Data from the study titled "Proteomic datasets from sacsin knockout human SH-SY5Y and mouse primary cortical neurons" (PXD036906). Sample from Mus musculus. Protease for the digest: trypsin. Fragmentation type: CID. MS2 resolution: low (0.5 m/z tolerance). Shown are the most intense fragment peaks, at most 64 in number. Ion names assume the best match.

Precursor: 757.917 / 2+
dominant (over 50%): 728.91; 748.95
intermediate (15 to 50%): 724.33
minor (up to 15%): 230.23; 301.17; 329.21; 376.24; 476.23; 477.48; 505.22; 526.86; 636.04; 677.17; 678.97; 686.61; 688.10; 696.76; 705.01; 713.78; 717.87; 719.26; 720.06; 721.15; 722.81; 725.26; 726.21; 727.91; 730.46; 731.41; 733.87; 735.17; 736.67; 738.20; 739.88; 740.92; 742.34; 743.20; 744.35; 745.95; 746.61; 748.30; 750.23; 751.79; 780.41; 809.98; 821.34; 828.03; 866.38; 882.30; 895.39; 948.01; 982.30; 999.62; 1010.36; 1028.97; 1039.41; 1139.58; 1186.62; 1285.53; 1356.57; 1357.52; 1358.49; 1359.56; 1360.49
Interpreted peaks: y1 376.24 | y4 780.41 | y7 1039.41 | y8 1186.62 | b1 329.21 | b2 476.23 | b5 735.17 | b8 1139.58 | a1 301.17 | parent-H2O++ 748.95
First choice: [+229.1629]-VFGSDFQEK[+229.1629]
Est. probability: 0.99
Mods: a TMT 6/10/11-plex tag on the N-terminus and a TMT 6/10/11-plex tag on K9 | Chemical formula: C64[13C]8H109N13[15N]2O20 | Monoisotopic mass: 1513.8182 Da | Cleavages seen: 4 of 8 | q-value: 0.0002 | From protein: Ubiquitin-like modifier-activating enzyme 1 (Uba1, Q02053) | Protein positions: 457-465 | Taxon: Mus musculus | Stretches of unproven order: G3-D5, F6-E8